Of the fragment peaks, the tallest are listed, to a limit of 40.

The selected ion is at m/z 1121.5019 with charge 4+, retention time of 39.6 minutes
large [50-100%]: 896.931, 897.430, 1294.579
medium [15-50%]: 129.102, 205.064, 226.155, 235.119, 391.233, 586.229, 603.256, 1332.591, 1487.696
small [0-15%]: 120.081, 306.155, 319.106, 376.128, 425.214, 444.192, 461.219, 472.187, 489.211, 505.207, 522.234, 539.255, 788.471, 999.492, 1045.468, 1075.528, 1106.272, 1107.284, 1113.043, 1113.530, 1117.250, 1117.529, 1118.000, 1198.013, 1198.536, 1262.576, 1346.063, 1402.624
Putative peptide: M[Oxidation]GNGLNPDYDFWSFGKDGDSDLKDPHAPENEDDIGNLPKF, low
Annotation:
* 120.081 = imm. F
* 205.064 = b2
* 306.155 = int PHA
* 319.106 = b3
* 376.128 = b4
* 391.233 = y3
* 425.214 = b5-CH4SO
* 461.219 = a5
* 472.187 = b5-NH3
* 489.211 = b5
* 539.255 = b6-CH4SO
* 586.229 = b6-NH3
* 603.256 = b6
* 788.471 = y7
* 896.931 = y16(2+)
* 897.430 = y16(2+)+i
* 1117.250 = precursor-NH3(4+)
* 1346.063 = b24(2+)
* 1487.696 = y13

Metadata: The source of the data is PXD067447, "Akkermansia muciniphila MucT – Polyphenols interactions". The sample originates from Akkermansia muciniphila ATCC BAA-835. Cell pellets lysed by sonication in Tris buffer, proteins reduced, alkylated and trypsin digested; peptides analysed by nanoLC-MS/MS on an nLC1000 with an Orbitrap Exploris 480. Sample details: strain: MucT (ATCC BAA-835); material: cells; medium: basal medium; treatment: vehicle control; time: 21 h. Peptides were generated by digestion with trypsin. Peptides were fragmented with HCD and the spectra were recorded on Orbitrap Exploris 480.